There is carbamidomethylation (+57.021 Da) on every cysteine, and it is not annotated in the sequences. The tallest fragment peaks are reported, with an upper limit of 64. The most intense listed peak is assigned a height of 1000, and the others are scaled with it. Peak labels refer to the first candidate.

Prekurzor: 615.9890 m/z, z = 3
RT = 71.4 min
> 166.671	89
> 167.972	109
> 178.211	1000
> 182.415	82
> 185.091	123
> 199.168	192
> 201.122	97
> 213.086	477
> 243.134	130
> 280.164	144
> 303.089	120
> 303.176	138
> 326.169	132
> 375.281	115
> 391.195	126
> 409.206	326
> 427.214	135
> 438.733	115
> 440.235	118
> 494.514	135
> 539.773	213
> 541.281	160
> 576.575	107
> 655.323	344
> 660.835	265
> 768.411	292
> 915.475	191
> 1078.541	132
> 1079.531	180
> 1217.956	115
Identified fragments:
303.176	y(3)
440.235	y(4)
541.281	y(5)
655.323	y(6)
915.475	y(8)
539.773	y(9)++
660.835	y(11)++
213.086	b(2)
326.169	b(3)
427.214	b(4)
768.411	b(7)
1078.541	b(9)
409.206	b(4)-H2O
185.091	a(2)
201.122	int TV
243.134	int LE
Peptide: [+26.0157]-EGLTVLEYFINTHGAR, 90%
Monoisotopic mass: 1844.9421 Da
Cleavages seen: 11 of 15
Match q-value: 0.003
Species: Mycolicibacterium smegmatis
Observed mass: 1844.945 Da
Order taken from the database: E1-G2, L6-E7, G14-R16

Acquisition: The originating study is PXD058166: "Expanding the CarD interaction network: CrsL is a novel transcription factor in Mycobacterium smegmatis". Organism: Mycolicibacterium smegmatis. Recorded for this sample: material: cells; genotype: CarD-FLAG; treatment: anhydrotetracycline induction; dose: 1 ng/mL anhydrotetracycline; time: stationary phase (24 h); medium: Middlebrook 7H9 with 0.2% glycerol and 0.05% Tween 80; extract: anti-FLAG immunoprecipitation eluate. The proteins underwent trypsin digestion. The instrument in this experiment was Orbitrap Fusion Lumos; ions were fragmented by HCD.